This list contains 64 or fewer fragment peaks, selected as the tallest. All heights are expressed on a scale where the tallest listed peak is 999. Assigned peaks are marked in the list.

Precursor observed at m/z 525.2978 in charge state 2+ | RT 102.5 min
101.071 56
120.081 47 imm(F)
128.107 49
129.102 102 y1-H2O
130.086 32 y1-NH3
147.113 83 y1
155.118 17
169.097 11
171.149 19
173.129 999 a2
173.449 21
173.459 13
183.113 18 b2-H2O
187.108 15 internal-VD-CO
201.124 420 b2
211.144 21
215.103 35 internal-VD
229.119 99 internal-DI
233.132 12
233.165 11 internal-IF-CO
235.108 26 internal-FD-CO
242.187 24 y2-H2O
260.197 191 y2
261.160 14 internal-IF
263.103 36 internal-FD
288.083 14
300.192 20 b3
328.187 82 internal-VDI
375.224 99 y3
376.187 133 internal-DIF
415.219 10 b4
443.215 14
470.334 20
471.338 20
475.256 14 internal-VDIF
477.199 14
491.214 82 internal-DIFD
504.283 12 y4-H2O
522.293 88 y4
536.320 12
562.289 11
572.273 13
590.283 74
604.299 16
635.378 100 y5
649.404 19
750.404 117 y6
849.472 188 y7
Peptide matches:
* TVVDIFDLK, 0.99
Modified residues: none | Error: +0.6 ppm | Backbone bonds with an ion: 7 of 8 | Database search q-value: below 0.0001 | From protein: DNA ligase (ligA, Q8RI94) | Residues: 489-497

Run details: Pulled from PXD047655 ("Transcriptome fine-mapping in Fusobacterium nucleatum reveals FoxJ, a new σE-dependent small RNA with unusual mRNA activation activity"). Derived from Fusobacterium nucleatum subsp. nucleatum ATCC 23726. Conditions of this sample: strain: ATCC 23726; material: cells; genome: NZ_CP028109.1. Digestion enzyme: trypsin. MS2 spectra: HCD, acquired on Orbitrap Fusion.